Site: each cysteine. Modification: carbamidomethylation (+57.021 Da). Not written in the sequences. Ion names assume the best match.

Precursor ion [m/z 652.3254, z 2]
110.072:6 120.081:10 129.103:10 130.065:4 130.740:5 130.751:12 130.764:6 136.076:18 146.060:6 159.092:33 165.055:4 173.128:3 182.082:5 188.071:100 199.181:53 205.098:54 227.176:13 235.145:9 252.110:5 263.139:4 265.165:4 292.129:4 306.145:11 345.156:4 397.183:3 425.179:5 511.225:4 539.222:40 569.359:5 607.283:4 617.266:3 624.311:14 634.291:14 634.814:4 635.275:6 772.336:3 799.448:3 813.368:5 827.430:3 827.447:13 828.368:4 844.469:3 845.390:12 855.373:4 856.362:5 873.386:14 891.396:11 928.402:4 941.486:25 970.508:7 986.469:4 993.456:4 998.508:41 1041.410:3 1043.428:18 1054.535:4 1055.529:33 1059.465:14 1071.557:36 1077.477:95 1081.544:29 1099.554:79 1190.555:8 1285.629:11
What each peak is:
mz,ion
205.098,y1+
306.145,y2+
891.396,y7+
1077.477,y8+
1190.555,y9+
227.176,b2+
569.359,b4+
827.447,b6+
941.486,b7+
998.508,b8+
1099.554,b9+
345.156,y3-H2O+
873.386,y7-H2O+
1059.465,y8-H2O+
1081.544,b9-H2O+
199.181,a2+
799.448,a6+
970.508,a8+
1071.557,a9+
159.092,Imm-W
Possible peptides:
* IIWREENGTW [99%]
Mods: none
Formula: C60H86N16O17
Precursor mass error: +0.4 ppm
Intensity explained: 56%
Protein: Protein SEC13 homolog (SEC13, P55735)
Position in protein: 84-93
Order not shown by the fragments: none

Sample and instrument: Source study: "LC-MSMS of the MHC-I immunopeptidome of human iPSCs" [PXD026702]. The sample under study is from Homo sapiens. Keep in mind that nobody digested this sample with a protease before measuring it. Measured on Q Exactive HF.